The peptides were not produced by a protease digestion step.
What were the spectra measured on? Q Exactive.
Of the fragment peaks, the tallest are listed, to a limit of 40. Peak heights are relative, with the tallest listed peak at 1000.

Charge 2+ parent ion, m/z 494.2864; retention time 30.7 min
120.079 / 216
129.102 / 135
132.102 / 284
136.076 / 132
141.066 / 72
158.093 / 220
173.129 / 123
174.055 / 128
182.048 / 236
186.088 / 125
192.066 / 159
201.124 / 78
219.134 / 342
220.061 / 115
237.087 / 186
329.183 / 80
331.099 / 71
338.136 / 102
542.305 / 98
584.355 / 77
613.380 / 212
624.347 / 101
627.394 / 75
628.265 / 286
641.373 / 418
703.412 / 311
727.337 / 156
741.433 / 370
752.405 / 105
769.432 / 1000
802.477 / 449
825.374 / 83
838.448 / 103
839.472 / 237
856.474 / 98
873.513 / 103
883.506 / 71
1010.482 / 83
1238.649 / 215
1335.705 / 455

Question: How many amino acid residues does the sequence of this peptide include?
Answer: It contains 9 residues.

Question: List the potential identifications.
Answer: NAVRTVQSL, probability 0.99

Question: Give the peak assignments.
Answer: {"769.432": "b7", "802.477": "y7", "641.373": "b6", "741.433": "a7", "219.134": "y2", "703.412": "y6", "132.102": "y1", "158.093": "a2", "613.380": "a6", "186.088": "b2", "752.405": "b7-NH3", "873.513": "y8", "838.448": "b8-H2O", "624.347": "b6-NH3", "542.305": "b5", "329.183": "y3-H2O", "201.124": "y2-H2O"}

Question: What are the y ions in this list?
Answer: y1, y2, y6, y7 and y8.

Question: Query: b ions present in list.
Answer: b2, b5, b6 and b7.

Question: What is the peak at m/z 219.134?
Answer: m/z: 219.134 | Ion: y2 | Description: the last 2 residues (SL), charge 1+